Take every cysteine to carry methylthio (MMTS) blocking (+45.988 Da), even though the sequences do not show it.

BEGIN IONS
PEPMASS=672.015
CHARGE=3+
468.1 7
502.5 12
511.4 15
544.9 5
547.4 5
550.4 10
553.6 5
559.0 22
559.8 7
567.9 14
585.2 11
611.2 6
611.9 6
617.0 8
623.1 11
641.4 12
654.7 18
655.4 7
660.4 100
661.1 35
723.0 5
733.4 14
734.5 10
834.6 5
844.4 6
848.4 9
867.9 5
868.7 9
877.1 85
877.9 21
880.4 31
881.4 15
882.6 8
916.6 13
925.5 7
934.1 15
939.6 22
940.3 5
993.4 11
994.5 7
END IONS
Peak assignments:
ion	m/z
y16++	877.1
y7	880.4
y7 isotope	881.4
b10++	511.4
b11++	567.9
y6	733.4
b12++	641.4
y8	993.4
y16+++	585.2
y15++	848.4
y8 isotope	994.5
y5	547.4
y12++	723.0
b15++	834.6
y16-H2O++	867.9
Hits:
* FNGGGHINHSIFWTVLSK (confidence 99%)
PTMs: none
Explained intensity: 39%
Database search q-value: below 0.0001

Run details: The specimen is from Bemisia tabaci. Sample details: material: whole adult insects; medium: cotton seedlings. Digestion enzyme: trypsin. For these measurements the instrument was LTQ Orbitrap Velos. Low-resolution MS/MS; allow 0.5 m/z on fragment masses.